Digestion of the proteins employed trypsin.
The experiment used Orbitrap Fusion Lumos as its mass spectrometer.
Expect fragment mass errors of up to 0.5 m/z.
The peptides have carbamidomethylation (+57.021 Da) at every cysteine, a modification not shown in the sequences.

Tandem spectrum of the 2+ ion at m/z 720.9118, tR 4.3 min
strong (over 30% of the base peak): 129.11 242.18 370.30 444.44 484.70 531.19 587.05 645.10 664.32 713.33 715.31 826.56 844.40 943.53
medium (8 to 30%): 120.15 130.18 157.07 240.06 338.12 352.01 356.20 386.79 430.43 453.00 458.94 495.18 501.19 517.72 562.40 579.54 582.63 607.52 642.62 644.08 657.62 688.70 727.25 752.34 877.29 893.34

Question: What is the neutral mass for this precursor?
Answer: The expression (m/z − 1.00728) × 2 evaluates to 1439.809 Da.

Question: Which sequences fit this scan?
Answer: LKQKVEALSPGDR, 99%

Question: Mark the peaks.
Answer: y7 (715.31); y8 (844.40); b3 (370.30); b2 (242.18); y5 (531.19); y9 (943.53); y12++ (664.32); y4 (444.44); y6 (644.08); b5-H2O (579.54); y1-H2O (157.07)

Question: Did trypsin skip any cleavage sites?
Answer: Count: 2. Location: after K2 and K4.

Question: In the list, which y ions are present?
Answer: y4, y5, y6, y7, y8, y9 and y12.

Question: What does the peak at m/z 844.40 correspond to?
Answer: m/z 844.40 is identified as y8, representing the last 8 residues (EALSPGDR), charge 1+.

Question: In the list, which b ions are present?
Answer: b2 and b3.